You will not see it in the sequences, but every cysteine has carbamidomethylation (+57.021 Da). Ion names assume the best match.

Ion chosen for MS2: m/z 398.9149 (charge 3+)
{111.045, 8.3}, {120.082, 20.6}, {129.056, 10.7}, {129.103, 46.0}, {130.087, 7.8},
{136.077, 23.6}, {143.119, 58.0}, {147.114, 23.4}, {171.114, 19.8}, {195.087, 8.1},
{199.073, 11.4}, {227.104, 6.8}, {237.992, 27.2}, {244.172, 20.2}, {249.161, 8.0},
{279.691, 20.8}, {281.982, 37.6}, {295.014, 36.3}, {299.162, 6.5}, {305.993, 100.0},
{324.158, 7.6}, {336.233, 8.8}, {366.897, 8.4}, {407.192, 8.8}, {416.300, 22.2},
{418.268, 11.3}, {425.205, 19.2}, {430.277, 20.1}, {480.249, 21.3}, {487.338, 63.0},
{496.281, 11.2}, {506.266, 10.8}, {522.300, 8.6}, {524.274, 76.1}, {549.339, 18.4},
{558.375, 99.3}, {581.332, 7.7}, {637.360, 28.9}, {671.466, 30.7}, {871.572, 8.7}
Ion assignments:
147.114 y1 +K
416.300 y3 +LR
487.338 y4 +A
244.172 y4(2+)
558.375 y5 +A
279.691 y5(2+)
671.466 y6 +L
336.233 y6(2+)
871.572 y8 +TV
549.339 y10(2+) +PE
324.158 b3 +PPE
425.205 b4 +T
524.274 b5 +V
637.360 b6 +L
129.103 y1-H2O
130.087 y1-NH3
407.192 b4-H2O
506.266 b5-H2O
496.281 a5
227.104 int(PE)
Potential peptides:
1) PPETVLAALRK [0.99]
PTMs: none | Molecular formula: C54H95N15O15 | Precursor error: +8.1 ppm | Cleavages seen: 8 of 10 | Observed mass: 1193.723 Da

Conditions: The sample was prepared from Homo sapiens. Fragmentation by HCD.